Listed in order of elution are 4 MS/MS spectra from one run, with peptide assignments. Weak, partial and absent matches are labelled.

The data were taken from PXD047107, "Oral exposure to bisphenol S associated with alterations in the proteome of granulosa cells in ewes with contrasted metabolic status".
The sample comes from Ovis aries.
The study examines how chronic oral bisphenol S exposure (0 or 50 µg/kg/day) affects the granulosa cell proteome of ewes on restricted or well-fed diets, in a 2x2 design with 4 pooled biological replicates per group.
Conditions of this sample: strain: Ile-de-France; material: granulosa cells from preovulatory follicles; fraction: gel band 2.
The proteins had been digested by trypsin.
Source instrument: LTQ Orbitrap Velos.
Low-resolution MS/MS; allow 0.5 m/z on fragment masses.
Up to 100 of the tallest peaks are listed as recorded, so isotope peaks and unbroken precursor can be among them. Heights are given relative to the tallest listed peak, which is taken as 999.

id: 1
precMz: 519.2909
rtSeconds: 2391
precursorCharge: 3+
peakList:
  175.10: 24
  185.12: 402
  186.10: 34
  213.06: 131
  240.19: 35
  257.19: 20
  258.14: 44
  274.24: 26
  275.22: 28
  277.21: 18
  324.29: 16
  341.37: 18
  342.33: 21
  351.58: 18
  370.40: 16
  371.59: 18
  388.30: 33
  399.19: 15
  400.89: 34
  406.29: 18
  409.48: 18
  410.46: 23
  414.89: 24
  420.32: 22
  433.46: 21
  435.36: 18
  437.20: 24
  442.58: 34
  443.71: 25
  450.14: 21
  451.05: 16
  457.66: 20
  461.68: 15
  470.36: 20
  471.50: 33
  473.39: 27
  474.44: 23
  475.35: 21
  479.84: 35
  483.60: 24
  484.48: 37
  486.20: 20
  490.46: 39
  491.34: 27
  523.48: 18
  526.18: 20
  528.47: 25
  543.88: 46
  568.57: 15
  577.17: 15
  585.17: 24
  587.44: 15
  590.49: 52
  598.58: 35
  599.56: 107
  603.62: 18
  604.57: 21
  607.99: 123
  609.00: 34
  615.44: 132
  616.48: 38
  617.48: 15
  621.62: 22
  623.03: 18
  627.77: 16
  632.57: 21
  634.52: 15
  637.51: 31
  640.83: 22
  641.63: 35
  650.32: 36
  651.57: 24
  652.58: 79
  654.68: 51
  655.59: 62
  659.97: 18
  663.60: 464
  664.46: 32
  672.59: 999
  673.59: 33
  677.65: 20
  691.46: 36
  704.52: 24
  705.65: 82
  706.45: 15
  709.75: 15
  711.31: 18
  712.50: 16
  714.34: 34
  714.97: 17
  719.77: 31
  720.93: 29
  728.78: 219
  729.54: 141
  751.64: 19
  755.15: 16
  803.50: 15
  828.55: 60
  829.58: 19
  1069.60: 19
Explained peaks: none
Peptide call: no reliable match

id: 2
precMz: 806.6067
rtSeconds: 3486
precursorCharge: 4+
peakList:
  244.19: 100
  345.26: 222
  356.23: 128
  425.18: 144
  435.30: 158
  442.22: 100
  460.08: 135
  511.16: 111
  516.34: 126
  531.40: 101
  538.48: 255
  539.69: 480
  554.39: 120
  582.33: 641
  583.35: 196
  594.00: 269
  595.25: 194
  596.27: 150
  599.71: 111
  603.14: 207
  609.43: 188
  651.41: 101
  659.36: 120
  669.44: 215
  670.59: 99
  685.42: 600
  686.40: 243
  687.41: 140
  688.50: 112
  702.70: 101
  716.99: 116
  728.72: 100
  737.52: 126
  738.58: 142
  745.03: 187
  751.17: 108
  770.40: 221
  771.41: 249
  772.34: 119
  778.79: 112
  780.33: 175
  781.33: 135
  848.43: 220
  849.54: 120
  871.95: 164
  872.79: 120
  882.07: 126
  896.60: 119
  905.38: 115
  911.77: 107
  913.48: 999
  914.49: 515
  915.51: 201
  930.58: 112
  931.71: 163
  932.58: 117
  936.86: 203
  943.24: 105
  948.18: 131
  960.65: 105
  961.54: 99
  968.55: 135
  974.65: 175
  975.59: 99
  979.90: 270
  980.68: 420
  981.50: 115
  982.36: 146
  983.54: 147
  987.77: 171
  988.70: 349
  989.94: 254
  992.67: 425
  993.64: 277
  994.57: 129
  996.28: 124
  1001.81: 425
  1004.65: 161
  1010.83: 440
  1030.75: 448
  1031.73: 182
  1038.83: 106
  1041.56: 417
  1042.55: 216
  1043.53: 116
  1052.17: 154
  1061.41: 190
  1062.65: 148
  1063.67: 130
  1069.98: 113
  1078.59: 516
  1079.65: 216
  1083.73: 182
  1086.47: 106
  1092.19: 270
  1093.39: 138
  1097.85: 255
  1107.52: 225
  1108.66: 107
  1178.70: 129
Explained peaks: 425.18: y3 | 538.48: y4 | 685.42: y5 | 848.43: y6 | 992.67: y8 | 1178.70: y10 | 931.71: y16++ | 1010.83: y18++ | 1092.19: y19++ | 356.23: b3 | 582.33: b5 | 669.44: b6 | 913.48: b8 | 1041.56: b9 | 244.19: y2-H2O | 435.30: b4-H2O | 651.41: b6-H2O | 554.39: a5 or y9++ | 1107.52: y9 or b20-H2O++ | 583.35: b5 isotope | 670.59: b6 isotope | 686.40: y5 isotope | 849.54: y6 isotope | 914.49: b8 isotope | 993.64: y8 isotope | 1042.55: b9 isotope
Peptide call: ARQPESEDKYGTTTSQLDADGSYFLYSR, carrying a calcium ion in place of two protons (+37.947 Da) at an undetermined site
Posterior probability: 0.90
Close rivals: none

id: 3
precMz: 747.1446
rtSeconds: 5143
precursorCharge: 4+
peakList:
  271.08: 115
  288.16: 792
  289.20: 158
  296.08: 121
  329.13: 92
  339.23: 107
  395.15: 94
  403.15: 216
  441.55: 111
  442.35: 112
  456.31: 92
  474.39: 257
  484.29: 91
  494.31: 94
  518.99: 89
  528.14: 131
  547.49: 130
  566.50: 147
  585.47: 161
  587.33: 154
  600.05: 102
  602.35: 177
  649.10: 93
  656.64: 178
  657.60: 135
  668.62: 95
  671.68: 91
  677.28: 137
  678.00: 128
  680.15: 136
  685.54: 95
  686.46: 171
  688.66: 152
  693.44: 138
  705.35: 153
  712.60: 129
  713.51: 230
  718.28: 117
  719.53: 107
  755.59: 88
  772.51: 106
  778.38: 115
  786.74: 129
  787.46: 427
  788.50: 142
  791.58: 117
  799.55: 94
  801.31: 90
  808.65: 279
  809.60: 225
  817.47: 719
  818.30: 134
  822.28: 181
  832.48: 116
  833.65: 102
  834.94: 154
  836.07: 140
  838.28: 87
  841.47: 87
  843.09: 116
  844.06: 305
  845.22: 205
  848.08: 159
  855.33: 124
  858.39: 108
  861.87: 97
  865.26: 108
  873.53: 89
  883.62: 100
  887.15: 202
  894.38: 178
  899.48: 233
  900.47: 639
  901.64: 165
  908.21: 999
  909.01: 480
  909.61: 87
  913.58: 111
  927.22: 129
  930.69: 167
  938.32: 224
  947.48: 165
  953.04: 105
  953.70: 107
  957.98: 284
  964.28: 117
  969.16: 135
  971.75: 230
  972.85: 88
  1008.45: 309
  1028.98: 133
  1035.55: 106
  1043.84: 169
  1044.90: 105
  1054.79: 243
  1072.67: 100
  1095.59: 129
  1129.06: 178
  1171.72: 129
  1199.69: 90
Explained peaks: none
Peptide call: unassigned

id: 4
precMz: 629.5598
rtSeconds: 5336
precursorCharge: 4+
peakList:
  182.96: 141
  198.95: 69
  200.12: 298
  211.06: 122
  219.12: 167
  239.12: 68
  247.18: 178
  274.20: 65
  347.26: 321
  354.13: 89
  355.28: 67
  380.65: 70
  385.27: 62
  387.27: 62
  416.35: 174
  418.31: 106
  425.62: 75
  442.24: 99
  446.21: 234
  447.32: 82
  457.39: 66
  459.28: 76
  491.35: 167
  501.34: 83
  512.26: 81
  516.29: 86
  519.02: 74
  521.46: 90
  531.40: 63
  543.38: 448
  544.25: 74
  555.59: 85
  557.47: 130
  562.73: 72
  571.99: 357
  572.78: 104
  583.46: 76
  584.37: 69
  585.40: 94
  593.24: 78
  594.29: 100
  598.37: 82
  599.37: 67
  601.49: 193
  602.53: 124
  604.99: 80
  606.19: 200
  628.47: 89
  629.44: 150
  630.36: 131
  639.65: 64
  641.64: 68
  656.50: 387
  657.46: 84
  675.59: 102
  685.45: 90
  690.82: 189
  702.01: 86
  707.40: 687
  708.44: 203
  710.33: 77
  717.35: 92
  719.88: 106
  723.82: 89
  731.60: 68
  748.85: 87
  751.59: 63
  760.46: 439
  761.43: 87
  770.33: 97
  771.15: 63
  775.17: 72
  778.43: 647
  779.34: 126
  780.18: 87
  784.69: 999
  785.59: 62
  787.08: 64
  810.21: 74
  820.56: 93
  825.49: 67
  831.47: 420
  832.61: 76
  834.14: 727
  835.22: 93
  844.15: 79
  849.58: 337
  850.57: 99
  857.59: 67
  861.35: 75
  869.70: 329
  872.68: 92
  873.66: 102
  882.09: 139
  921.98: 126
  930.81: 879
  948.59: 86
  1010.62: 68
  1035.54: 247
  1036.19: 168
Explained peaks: 491.35: y4 | 707.40: y6 | 778.43: y7 | 849.58: y8 | 948.59: y9 | 760.46: y14++ | 882.09: y17++ | 930.81: y18++ | 1035.54: y20++ | 347.26: b3 | 446.21: b4 | 543.38: b5 | 656.50: b6 | 675.59: b13++ | 748.85: b14++ | 784.69: b15++ | 834.14: b16++ | 869.70: b17++ | 831.47: y8-H2O | 418.31: a4 | 200.12: b2 or y2-H2O | 447.32: b4 isotope | 544.25: b5 isotope | 657.46: b6 isotope | 708.44: y6 isotope | 779.34: y7 isotope | 832.61: y8-H2O isotope | 850.57: y8 isotope
Peptide call: AQFVPLPGSVSVEFAVAATDC[Carbamidomethyl]IAK plus a calcium ion in place of two protons (+37.947 Da), site not determined
Posterior probability: 0.90
Close rivals: none